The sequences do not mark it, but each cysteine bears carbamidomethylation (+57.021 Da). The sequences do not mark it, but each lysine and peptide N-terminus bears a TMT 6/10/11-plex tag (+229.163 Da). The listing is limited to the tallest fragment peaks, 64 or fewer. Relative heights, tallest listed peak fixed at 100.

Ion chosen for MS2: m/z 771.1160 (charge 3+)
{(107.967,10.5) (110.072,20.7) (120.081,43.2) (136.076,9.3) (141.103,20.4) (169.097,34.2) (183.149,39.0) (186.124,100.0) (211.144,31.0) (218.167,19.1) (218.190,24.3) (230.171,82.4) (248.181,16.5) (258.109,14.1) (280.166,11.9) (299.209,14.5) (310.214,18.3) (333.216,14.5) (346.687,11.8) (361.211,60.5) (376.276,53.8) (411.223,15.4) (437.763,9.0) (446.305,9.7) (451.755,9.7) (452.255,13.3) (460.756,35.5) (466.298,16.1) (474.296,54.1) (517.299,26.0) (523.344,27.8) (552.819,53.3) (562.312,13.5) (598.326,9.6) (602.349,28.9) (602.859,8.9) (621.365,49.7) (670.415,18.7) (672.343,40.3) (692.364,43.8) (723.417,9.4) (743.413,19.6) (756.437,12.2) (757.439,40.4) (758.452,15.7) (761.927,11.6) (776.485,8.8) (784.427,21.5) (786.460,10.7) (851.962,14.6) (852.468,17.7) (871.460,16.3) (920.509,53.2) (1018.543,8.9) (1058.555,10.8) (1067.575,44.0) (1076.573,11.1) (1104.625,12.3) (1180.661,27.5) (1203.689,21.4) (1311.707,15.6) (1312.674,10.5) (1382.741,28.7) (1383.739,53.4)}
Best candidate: HVPEEVLAVLEQEPIVLPA (0.55)
Observed mass: 2310.326 Da
Labelled peaks: 466.30 is b2, 411.22 is b5^2, 920.51 is b6, 460.76 is b6^2, 517.30 is b7^2, 1104.63 is b8, 552.82 is b8^2, 1203.69 is b9, 602.35 is b9^2, 723.42 is b11^2, 851.96 is b13^2, 169.10 is y2-18, 451.76 is b6-18^2, 110.07 is imm. H, 230.17 is tag ion, 852.47 is b13^2 iso1

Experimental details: Species of origin: Rattus norvegicus. The sample: material: adenohypophysis; multiplexed conditions: negative control and GnRH (gonadorelin) treated. The digest was prepared with trypsin. The instrument in this experiment was Q Exactive HF; ions were fragmented by HCD.